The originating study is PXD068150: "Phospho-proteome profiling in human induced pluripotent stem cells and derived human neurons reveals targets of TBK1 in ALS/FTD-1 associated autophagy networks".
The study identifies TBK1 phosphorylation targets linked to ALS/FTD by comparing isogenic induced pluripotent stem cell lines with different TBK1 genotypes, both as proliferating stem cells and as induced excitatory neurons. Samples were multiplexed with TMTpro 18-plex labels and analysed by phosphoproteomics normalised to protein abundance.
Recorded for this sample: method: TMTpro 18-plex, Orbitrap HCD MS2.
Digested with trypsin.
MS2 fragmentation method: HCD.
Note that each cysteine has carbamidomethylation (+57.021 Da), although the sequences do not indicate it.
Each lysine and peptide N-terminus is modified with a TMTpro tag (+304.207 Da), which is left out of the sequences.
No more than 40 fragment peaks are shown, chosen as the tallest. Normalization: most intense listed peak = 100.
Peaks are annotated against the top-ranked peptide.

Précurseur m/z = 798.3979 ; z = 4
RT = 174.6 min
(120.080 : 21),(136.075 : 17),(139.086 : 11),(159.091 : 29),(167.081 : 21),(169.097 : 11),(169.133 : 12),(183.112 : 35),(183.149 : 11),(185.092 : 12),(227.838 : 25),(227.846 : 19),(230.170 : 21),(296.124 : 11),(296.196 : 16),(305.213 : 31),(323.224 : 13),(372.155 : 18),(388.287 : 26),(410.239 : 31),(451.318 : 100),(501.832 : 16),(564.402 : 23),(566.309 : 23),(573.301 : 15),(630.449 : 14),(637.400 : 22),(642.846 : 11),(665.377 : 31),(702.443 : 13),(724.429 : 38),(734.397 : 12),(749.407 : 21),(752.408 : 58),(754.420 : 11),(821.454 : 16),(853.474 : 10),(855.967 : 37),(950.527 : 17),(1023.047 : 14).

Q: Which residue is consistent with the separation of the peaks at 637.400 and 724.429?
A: That is a gap of 87.029, so it matches serine (S) (residue mass 87.032).

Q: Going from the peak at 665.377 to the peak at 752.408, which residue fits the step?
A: Subtraction gives 87.031, which matches the residue mass of serine (S) (87.032).

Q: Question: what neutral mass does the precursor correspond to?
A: It comes to 3189.562 Da, via (m/z − 1.00728) × 4.

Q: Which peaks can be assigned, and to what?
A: 451.318 -> y1+ +K | 637.400 -> y2+ +W | 724.429 -> y3+ +S | 853.474 -> y4+ +E | 950.527 -> y5+ +P | 566.309 -> b3+ +SSS | 665.377 -> b4+ +V | 752.408 -> b5+ +S | 821.454 -> b10++ | 642.846 -> y9-H3PO4++ | 734.397 -> b5-H2O+ | 855.967 -> b11-H3PO4++ | 167.081 -> int(SP-H2O) | 169.097 -> int(PA) | 185.092 -> int(SP) | 159.091 -> W immonium | 305.213 -> intact tag

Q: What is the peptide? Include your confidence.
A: SSSVSPSSWKS(ph)PPAS(ph)PESWK, probability 90%

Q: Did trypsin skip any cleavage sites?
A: Yes; the enzyme missed 1, after K10.

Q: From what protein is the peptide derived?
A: Chromosome alignment-maintaining phosphoprotein 1 (CHAMP1, Q96JM3), residues 372 to 391.

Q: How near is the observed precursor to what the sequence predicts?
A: The mass error is +0.6 ppm, as the calculated m/z is 798.3974.

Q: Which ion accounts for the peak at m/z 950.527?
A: The ion y5+ gives the peak at m/z 950.527; it corresponds to the last 5 residues (PESWK), charge 1+.